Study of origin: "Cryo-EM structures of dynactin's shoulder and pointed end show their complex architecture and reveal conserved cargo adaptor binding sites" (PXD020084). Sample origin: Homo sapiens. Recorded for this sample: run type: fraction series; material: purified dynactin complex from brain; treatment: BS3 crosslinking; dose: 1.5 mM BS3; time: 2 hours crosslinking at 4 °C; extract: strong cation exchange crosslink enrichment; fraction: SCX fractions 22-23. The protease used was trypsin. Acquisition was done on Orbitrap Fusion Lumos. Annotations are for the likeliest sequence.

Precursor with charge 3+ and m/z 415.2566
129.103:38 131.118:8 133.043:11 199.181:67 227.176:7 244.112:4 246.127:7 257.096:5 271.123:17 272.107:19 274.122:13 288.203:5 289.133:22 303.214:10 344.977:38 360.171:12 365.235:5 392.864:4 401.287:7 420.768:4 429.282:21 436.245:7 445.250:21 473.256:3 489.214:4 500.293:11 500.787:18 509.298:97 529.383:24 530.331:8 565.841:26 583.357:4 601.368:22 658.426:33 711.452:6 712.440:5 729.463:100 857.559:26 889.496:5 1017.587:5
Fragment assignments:
mz,ion
303.21,y2
529.38,y4
658.43,y5
729.46,y6
365.24,y6²⁺
857.56,y7
429.28,y7²⁺
1017.59,y8
509.30,y8²⁺
565.84,y9²⁺
227.18,b2
129.10,y1-H2O
711.45,y6-H2O
712.44,y6-NH3
420.77,y7-NH3²⁺
500.29,y8-H2O²⁺
500.79,y8-NH3²⁺
199.18,a2
246.13,int IC[Carbamidomethyl]-CO
274.12,int IC[Carbamidomethyl]
289.13,int C[Carbamidomethyl]K
360.17,int C[Carbamidomethyl]KA
473.26,int IC[Carbamidomethyl]KA
489.21,int C[Carbamidomethyl]KAE
133.04,Imm-C(cam)
Plausible peptides: {"LIC[Carbamidomethyl]KAELIRK": 0.99}
Modified residues: carbamidomethylation on C3
Error: -0.2 ppm
Intensity explained: 77%
Cleavages seen: 7 of 9
Protein match: Dynactin subunit 1 (DCTN1, Q14203)
Residues: 615-624
Neutral mass: 1242.748 Da
Order taken from the database: R9-K10